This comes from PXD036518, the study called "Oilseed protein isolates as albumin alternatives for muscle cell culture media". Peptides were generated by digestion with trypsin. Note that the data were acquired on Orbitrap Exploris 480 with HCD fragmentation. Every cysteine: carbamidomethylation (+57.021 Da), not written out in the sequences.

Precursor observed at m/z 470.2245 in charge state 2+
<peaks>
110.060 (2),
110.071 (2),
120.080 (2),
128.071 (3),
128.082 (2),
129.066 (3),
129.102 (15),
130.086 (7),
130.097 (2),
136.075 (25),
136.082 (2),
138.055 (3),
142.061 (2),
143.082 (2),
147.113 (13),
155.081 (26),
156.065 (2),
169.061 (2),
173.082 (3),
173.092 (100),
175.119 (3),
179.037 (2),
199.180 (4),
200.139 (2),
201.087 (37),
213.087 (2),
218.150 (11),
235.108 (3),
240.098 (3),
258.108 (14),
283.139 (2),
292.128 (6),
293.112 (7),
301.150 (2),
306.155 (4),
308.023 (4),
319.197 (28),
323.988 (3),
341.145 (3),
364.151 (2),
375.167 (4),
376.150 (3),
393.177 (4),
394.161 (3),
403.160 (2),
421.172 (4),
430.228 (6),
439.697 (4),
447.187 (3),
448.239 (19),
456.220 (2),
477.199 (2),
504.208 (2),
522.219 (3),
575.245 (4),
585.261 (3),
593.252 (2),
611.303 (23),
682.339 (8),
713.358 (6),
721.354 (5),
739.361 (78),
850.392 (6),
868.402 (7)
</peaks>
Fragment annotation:
int. GA	129.066
y(1)-H2O+	129.102
y(1)-NH3+	130.086
imm Y	136.075
y(1)+	147.113
a(2)+	173.092
y(2)-H2O+	200.139
b(2)+	201.087
y(2)+	218.150
int. AY	235.108
b(3)-H2O+	240.098
b(3)+	258.108
int. GAY	292.128
int. YE	293.112
y(5)++	306.155
y(3)+	319.197
int. AYE	364.151
int. YET-H2O	376.150
int. YET	394.161
int. EGAY	421.172
y(4)-H2O+	430.228
y(4)+	448.239
y(5)+	611.303
y(6)+	682.339
y(7)-H2O+	721.354
y(7)+	739.361
y(8)-H2O+	850.392
y(8)+	868.402
Proposed sequence: AEGAYETAK
Conf.: 99%
Modified residues: none
Elemental formula: C40H62N10O16
Mass error: -0.1 ppm
Intensity explained: 78%
Cleavages seen: 8 of 8
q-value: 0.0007
Neutral mass: 938.434 Da
Order taken from the database: none